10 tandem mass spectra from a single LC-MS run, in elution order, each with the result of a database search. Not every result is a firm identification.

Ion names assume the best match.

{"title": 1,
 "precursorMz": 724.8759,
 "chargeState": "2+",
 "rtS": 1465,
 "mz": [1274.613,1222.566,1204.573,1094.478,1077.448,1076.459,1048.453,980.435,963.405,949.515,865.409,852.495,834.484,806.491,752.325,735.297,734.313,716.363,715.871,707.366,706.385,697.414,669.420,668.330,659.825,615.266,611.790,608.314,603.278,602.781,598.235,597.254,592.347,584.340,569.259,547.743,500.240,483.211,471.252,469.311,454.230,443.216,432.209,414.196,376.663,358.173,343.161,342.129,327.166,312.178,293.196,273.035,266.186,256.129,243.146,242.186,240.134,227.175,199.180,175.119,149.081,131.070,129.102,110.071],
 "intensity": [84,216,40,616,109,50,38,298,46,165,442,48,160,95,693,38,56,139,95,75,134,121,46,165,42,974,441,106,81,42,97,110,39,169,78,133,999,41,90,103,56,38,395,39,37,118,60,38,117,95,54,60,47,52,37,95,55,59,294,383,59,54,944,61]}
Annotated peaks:
* 175.12 = y(1) +R
* 312.18 = y(2) +H
* 443.22 = y(3) +M
* 500.24 = y(4) +G
* 615.27 = y(5) +N(+0.98)
* 752.33 = y(6) +H
* 376.66 = y(6)++
* 865.41 = y(7) +L
* 980.44 = y(8) +D
* 1094.48 = y(9) +N
* 547.74 = y(9)++
* 1222.57 = y(10) +K
* 611.79 = y(10)++
* 668.33 = y(11)++ +L
* 227.18 = b(2) +LL
* 469.31 = b(4) +KN
* 584.34 = b(5) +D
* 834.48 = b(7) +LH
* 949.52 = b(8) +N(+0.98)
* 483.21 = y(4)-NH3
* 598.24 = y(5)-NH3
* 735.30 = y(6)-NH3
* 963.41 = y(8)-NH3
* 1076.46 = y(9)-H2O
* 1077.45 = y(9)-NH3
* 1204.57 = y(10)-H2O
* 602.78 = y(10)-H2O++
* 603.28 = y(10)-NH3++
* 659.83 = y(11)-NH3++
* 199.18 = a(2)
* 806.49 = a(7)
* 715.87 = parent-H2O++
* 716.36 = parent-NH3++
* 242.19 = LK internal
* 243.15 = KN internal
* 343.16 = NDL internal
* 358.17 = KND internal
* 110.07 = imm(H)
Potential peptides:
1. LLKNDLHN(+0.98)GMHR	firm, 99%
Calculated mass: 1447.7354 Da | Species: Homo sapiens | Measured neutral mass: 1447.737 Da

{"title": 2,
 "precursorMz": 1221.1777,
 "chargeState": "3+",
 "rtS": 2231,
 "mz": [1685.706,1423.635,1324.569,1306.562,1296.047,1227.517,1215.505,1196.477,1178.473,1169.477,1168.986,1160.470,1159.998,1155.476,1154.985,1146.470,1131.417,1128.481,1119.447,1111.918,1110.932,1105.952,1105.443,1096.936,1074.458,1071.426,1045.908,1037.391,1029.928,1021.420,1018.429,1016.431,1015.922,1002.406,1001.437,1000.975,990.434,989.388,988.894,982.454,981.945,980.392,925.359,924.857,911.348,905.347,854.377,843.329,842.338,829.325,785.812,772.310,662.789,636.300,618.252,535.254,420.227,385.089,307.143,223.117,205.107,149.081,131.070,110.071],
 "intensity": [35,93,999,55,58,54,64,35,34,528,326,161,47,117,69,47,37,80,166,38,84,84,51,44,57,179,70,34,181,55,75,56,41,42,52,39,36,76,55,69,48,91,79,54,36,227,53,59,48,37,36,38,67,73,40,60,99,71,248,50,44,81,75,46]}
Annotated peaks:
* 307.14 = y(2) +C(+57.02)K
* 420.23 = y(3) +I
* 535.25 = y(4) +D
* 636.30 = y(5) +T
* 854.38 = y(7) +SM
* 1071.43 = y(9) +GC(+57.02)
* 1227.52 = y(11) +GV
* 1324.57 = y(12) +P
* 662.79 = y(12)++
* 1423.64 = y(13) +V
* 618.25 = b(6)
* 842.34 = b(8) +SH
* 1131.42 = b(10) +C(+57.02)E
* 843.33 = b(14)++
* 924.86 = b(15)++ +Y
* 988.89 = b(16)++ +Q
* 1045.91 = b(17)++ +N
* 1119.45 = b(18)++ +F
* 1168.99 = b(19)++ +V
* 1306.56 = y(12)-H2O
* 1037.39 = b(17)-NH3++
* 1110.93 = b(18)-NH3++
* 1160.47 = b(19)-NH3++
* 110.07 = imm(H)
* 925.36 = b(15)++ M+1
* 989.39 = b(16)++ M+1
Potential peptides:
1. YDGPGQSHC(+57.02)EC(+57.02)KEHYQNFVPGVGC(+57.02)SMTDIC(+57.02)K at M+1	firm, 99%
Calculated mass: 3659.4996 Da | Species: Homo sapiens | Measured neutral mass: 3660.511 Da (M+1 peak)

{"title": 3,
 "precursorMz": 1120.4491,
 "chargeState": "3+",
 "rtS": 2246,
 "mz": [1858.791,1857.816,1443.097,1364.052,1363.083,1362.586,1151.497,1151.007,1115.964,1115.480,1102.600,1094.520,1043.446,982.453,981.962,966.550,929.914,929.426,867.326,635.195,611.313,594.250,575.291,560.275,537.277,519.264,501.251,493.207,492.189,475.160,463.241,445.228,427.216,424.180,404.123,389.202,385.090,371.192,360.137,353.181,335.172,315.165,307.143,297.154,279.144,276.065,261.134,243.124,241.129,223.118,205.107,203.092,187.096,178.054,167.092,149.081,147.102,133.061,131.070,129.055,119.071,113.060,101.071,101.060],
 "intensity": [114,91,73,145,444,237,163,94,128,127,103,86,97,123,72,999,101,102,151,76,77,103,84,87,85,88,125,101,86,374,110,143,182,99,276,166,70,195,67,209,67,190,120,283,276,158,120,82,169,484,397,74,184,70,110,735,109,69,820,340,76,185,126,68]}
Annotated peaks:
* 307.14 = y(2) +C(+57.02)K
* 493.21 = y(4) +GE
* 594.25 = y(5) +T
* 1043.45 = y(9)
* 1857.82 = y(16)
* 929.43 = y(16)++
* 1115.48 = y(19)++ +PC(+57.02)N(+0.98)
* 1362.59 = y(25)++
* 276.07 = b(2) +DC(+57.02)
* 404.12 = b(3) +Q
* 475.16 = b(4) +A
* 635.20 = b(5) +C(+57.02)
* 101.07 = imm(Q)
* 1363.08 = y(25)++ M+1
Potential peptides:
1. DC(+57.02)QAC(+57.02)PGGPDAPC(+57.02)N(+0.98)NRGVC(+57.02)LDQYSATGEC(+57.02)K at M+1	fair, 70%
2. DC(+57.02)QAC(+57.02)PGGPDAPC(+57.02)NN(+0.98)RGVC(+57.02)LDQYSATGEC(+57.02)K at M+1	speculative, 20%
Species: Homo sapiens | Measured neutral mass: 3358.325 Da (M+1 peak)

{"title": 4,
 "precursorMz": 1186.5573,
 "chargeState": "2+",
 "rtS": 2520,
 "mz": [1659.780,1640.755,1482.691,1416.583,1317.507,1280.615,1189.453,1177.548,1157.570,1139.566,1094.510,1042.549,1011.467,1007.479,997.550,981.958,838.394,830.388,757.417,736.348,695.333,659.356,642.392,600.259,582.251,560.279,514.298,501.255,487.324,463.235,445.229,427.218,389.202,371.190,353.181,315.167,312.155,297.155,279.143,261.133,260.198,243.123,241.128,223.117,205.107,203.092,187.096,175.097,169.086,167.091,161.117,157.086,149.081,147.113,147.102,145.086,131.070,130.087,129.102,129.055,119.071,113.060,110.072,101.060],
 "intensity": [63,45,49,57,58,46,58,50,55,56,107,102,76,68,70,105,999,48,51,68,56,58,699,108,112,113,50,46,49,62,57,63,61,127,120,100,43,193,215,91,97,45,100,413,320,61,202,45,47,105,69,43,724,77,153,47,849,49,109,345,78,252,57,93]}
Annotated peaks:
* 147.11 = y(1) +K
* 642.39 = y(5)
* 757.42 = y(6) +D
* 1042.55 = y(9) +GLD
* 1157.57 = y(10) +D
* 1659.78 = y(15)
* 830.39 = y(15)++
* 600.26 = b(6)
* 129.10 = y(1)-H2O
* 130.09 = y(1)-NH3
* 1139.57 = y(10)-H2O
* 312.16 = b(3)-NH3
* 582.25 = b(6)-H2O
* 695.33 = b(7)-H2O
* 1177.55 = parent-H2O++
Potential peptides:
1. QVTSN(-17.03)SLSGTQEDGLDDPRLEK	speculative, 25%
2. Q(-17.03)VTSNSLSGTQEDGLDDPRLEK	speculative, 10%
These differ only in where the modification sits.
Measured neutral mass: 2371.100 Da

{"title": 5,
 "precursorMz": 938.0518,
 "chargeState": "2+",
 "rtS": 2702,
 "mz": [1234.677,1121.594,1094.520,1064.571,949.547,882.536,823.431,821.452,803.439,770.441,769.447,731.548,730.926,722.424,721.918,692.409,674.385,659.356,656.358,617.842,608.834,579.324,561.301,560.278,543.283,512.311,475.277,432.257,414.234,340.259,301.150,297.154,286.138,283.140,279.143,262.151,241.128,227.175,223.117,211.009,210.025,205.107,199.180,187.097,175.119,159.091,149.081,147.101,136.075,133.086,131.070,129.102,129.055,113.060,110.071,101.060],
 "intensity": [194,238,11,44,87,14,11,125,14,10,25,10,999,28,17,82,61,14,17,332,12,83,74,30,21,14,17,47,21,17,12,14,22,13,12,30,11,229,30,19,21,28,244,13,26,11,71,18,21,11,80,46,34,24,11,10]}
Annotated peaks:
* 1234.68 = y(11)
* 617.84 = y(11)++
* 227.18 = b(2) +LI
* 340.26 = b(3) +I
* 512.31 = b(5) +GD
* 769.45 = b(7) +KE
* 882.54 = b(8) +I
* 721.92 = b(13)++
* 129.10 = y(1)-H2O
* 414.23 = y(4)-H2O
* 608.83 = y(11)-H2O++
* 199.18 = a(2)
* 286.14 = IGD internal
* 301.15 = GDK internal
* 722.42 = b(13)++ M+1
Potential peptides:
1. LIIGDKEIFGISRGIDK at M+1	tentative, 45%
Measured neutral mass: 1874.089 Da (M+1 peak)

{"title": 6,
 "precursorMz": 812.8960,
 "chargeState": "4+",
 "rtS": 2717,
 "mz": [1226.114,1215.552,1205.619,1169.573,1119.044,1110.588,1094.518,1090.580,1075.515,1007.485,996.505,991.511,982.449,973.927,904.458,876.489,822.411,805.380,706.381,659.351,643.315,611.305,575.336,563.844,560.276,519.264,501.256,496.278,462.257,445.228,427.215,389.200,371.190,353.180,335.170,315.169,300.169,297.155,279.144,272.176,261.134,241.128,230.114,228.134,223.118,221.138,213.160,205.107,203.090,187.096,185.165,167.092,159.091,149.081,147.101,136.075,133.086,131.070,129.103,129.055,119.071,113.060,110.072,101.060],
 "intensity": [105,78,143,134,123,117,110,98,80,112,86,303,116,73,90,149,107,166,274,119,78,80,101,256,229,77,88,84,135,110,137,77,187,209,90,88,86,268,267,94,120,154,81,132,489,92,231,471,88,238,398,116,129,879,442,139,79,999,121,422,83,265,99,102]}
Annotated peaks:
* 462.26 = y(4)
* 575.34 = y(5) +L
* 706.38 = y(6) +M
* 876.49 = y(8) +GI
* 991.51 = y(9) +N(+0.98)
* 1090.58 = y(10) +V
* 611.31 = y(11)++ +M
* 213.16 = b(2) +VL
* 1215.55 = b(21)++
* 129.10 = y(1)-H2O
* 445.23 = y(4)-NH3
* 223.12 = y(4)-NH3++
* 185.17 = a(2)
* 110.07 = imm(H)
* 136.08 = imm(Y)
Potential peptides:
1. VLVDHFGYTKDDKHEQDMVN(+0.98)GIMLSVEK	good, 90%
Calculated mass: 3247.5530 Da | Species: Homo sapiens | Measured neutral mass: 3247.555 Da

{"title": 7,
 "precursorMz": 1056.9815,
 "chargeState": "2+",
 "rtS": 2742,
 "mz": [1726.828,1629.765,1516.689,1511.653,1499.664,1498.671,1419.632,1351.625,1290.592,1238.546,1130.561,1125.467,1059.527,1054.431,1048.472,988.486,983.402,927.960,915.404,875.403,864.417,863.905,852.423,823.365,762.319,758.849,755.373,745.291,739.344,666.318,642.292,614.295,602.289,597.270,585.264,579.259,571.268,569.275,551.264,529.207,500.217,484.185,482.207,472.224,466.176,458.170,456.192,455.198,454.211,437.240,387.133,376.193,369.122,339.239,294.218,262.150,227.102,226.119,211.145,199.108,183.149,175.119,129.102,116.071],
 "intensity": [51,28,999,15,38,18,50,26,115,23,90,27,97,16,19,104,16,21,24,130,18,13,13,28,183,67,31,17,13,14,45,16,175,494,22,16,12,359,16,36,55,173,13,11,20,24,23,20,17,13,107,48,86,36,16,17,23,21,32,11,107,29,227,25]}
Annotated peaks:
* 175.12 = y(1) +R
* 262.15 = y(2) +S
* 376.19 = y(3) +N
* 602.29 = y(5) +PE
* 762.32 = y(6) +C(+57.02)
* 875.40 = y(7) +L
* 988.49 = y(8) +L
* 1059.53 = y(9) +A
* 1130.56 = y(10) +A
* 1290.59 = y(11) +C(+57.02)
* 1419.63 = y(12) +E
* 1516.69 = y(13) +P
* 758.85 = y(13)++
* 1629.77 = y(14) +I
* 1726.83 = y(15) +P
* 927.96 = y(16)++ +K
* 387.13 = b(3) +C(+39.99)DK
* 484.19 = b(4) +P
* 597.27 = b(5) +I
* 823.37 = b(7) +PE
* 983.40 = b(8) +C(+57.02)
* 1054.43 = b(9) +A
* 1125.47 = b(10) +A
* 1238.55 = b(11) +L
* 1351.63 = b(12) +L
* 1511.65 = b(13) +C(+57.02)
* 585.26 = y(5)-NH3
* 745.29 = y(6)-NH3
* 1498.67 = y(13)-H2O
* 1499.66 = y(13)-NH3
* 369.12 = b(3)-H2O
* 466.18 = b(4)-H2O
* 579.26 = b(5)-H2O
* 456.19 = a(4)
* 569.28 = a(5)
* 1048.47 = parent-NH3++
* 183.15 = PI-CO internal
* 199.11 = PE-CO internal
* 211.15 = PI internal
* 227.10 = PE internal
* 339.24 = KPI internal
* 437.24 = PIPE internal
* 458.17 = PEC(+57.02)A internal
* 500.22 = IPEC(+57.02) internal
* 529.21 = PEC(+57.02)AA internal
* 642.29 = PEC(+57.02)AAL internal
Potential peptides:
1. C(+39.99)DKPIPEC(+57.02)AALLC(+57.02)PENSR	fair, 75%
Measured neutral mass: 2111.948 Da

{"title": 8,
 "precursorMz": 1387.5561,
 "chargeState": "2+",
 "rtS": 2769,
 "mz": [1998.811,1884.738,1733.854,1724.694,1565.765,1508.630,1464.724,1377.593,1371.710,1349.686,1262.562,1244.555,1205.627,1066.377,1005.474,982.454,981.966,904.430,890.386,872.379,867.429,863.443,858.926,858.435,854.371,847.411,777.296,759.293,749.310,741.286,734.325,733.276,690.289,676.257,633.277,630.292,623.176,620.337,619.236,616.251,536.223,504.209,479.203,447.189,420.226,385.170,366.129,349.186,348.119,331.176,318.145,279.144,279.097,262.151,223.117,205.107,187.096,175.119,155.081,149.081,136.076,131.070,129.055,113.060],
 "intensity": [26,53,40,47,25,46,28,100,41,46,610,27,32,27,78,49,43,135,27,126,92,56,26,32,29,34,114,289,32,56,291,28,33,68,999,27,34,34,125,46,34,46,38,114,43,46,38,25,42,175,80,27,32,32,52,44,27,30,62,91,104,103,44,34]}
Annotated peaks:
* 175.12 = y(1) +R
* 262.15 = y(2) +S
* 479.20 = y(4) +GC(+57.02)
* 536.22 = y(5) +G
* 633.28 = y(6) +P
* 734.33 = y(7) +T
* 847.41 = y(8) +L
* 904.43 = y(9) +G
* 1005.47 = y(10) +T
* 1262.56 = y(12) +PC(+57.02)
* 1377.59 = y(13) +D
* 1508.63 = y(14) +M
* 1724.69 = y(16) +SE
* 1884.74 = y(17) +C(+57.02)
* 155.08 = b(2) +(+26.02)-AG
* 318.15 = b(3) +Y
* 447.19 = b(4) +E
* 504.21 = b(5) +G
* 619.24 = b(6) +D
* 676.26 = b(7) +G
* 890.39 = b(9) +TL
* 616.25 = y(6)-NH3
* 1244.56 = y(12)-H2O
* 759.29 = b(8)-H2O
* 872.38 = b(9)-H2O
* 630.29 = PC(+57.02)TGLT internal
* 136.08 = imm(Y)
Potential peptides:
1. (+26.02)-AGYEGDGTLC(+57.02)SEMDPC(+57.02)TGLTPGGC(+57.02)SR	good, 90%
Calculated mass: 2773.1088 Da | Species: Homo sapiens | Measured neutral mass: 2773.098 Da

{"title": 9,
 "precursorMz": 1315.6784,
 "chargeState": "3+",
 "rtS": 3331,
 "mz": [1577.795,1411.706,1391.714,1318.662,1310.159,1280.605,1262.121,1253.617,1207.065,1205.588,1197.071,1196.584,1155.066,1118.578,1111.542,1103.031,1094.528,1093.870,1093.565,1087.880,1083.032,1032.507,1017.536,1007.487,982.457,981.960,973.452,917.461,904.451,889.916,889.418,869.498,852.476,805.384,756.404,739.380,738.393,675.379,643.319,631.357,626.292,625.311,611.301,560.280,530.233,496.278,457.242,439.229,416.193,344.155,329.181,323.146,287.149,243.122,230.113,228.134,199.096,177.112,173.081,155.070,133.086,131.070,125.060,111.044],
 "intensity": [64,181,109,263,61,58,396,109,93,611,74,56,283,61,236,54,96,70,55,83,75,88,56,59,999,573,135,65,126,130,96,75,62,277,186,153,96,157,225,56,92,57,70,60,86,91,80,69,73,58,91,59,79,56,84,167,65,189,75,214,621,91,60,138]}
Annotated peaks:
* 1391.71 = y(12)
* 1032.51 = y(18)++
* 1155.07 = y(21)++ +TSG
* 1205.59 = y(22)++ +T
* 1262.12 = y(23)++ +L
* 1196.58 = y(22)-H2O++
* 1197.07 = y(22)-NH3++
* 1253.62 = y(23)-NH3++
Potential peptides:
1. DIDIHEVRIGWSLTTSGMLLGEEEFSYGYSLKGIK at M+1	tentative, 60%
Measured neutral mass: 3944.013 Da (M+1 peak)

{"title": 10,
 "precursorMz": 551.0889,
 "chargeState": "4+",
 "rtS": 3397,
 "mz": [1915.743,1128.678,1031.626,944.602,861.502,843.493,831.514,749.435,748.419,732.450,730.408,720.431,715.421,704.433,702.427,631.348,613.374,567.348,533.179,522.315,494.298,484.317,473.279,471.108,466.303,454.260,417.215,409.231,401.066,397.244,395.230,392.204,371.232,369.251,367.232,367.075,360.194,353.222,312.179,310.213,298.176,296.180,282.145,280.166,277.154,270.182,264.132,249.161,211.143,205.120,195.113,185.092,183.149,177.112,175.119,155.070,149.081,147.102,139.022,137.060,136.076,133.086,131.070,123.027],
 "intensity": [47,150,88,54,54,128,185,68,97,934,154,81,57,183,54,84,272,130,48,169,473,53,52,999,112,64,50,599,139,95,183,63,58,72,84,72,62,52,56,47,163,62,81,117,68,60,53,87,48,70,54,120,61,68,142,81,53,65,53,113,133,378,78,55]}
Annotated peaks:
* 175.12 = y(1) +R
* 312.18 = y(2) +H
* 409.23 = y(3) +P
* 205.12 = y(3)++
* 522.32 = y(4) +L
* 732.45 = y(6) +PI
* 831.51 = y(7) +V
* 944.60 = y(8) +I
* 1031.63 = y(9) +S
* 1128.68 = y(10) +P
* 613.37 = y(11)++ +P
* 277.15 = b(2) +IY
* 748.42 = b(7)
* 861.50 = b(8) +L
* 392.20 = y(3)-NH3
* 715.42 = y(6)-NH3
* 360.19 = b(3)-H2O
* 473.28 = b(4)-H2O
* 631.35 = b(6)-H2O
* 730.41 = b(7)-H2O
* 843.49 = b(8)-H2O
* 249.16 = a(2)
* 720.43 = a(7)
* 183.15 = IP-CO internal
* 185.09 = PS internal
* 195.11 = PP internal
* 211.14 = IP internal
* 264.13 = PPS-H2O internal
* 270.18 = GVL internal
* 280.17 = PSI-H2O internal
* 282.15 = PPS internal
* 298.18 = PSI internal
* 310.21 = IVP internal
* 395.23 = IPPS internal
* 397.24 = PSIV internal
* 494.30 = PPSIV internal
* 136.08 = imm(Y)
Potential peptides:
1. IYTLTGVLIPPSIVPILPHR at M+2	firm, 99%
Calculated mass: 2198.3191 Da | Species: Homo sapiens | Measured neutral mass: 2200.326 Da (M+2 peak)

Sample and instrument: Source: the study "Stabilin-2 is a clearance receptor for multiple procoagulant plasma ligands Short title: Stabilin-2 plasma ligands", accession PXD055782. The sample is from Homo sapiens. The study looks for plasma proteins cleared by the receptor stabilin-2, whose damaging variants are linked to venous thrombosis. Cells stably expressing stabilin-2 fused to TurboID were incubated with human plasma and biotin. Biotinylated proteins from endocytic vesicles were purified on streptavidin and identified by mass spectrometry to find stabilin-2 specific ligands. Sample conditions: material: cultured cells incubated with human plasma; treatment: human plasma and biotin (TurboID proximity labeling); extract: streptavidin pull-down of biotinylated proteins. Enzyme: trypsin. Spectra were recorded on Q Exactive using HCD fragmentation.